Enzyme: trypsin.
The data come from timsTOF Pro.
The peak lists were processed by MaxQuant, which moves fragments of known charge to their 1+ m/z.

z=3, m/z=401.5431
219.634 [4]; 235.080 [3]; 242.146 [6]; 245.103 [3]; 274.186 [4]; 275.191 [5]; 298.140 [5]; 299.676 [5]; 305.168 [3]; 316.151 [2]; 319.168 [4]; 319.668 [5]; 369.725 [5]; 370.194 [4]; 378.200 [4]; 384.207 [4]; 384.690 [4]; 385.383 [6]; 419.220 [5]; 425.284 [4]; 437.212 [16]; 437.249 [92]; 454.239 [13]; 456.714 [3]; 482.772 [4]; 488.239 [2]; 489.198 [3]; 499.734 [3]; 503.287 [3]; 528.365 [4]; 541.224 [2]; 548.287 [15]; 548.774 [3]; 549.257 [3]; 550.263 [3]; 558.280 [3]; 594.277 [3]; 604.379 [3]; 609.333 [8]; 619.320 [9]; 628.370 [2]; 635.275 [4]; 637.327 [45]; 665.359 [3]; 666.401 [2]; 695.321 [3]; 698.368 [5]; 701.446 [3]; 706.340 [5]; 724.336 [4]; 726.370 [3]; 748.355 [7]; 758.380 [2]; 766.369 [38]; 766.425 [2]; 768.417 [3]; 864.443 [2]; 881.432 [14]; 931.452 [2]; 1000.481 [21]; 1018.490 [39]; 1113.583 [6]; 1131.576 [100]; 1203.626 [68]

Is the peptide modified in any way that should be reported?
Yep: lactylation on K5.

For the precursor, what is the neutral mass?
1201.607 Da, the result of (m/z minus 1.00728) times 3.

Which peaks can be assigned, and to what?
- y2, 274.186
- y3, 437.249
- y6, 881.432
- y7, 1018.490
- y8, 1131.576
- b4, 437.212
- b5, 637.327
- b5^2, 319.168
- b6, 766.369
- y7-18, 1000.481
- b5-18, 619.320
- b6-18, 748.355
- a5, 609.333
- int. DK(+72.02), 316.151

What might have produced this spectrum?
AIHDK(+72.02)EYVR, fairly high, 90%

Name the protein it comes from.
Alpha-aminoadipic semialdehyde synthase, mitochondrial (Aass, Q99K67), residues 66 to 74.

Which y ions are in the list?
y2, y3, y6, y7 and y8.

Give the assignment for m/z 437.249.
That's y3 at m/z 437.249, in other words the last 3 residues (YVR), charge 1+.

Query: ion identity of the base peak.
m/z 1131.576 corresponds to y8, i.e. the last 8 residues (IHDKEYVR), charge 1+.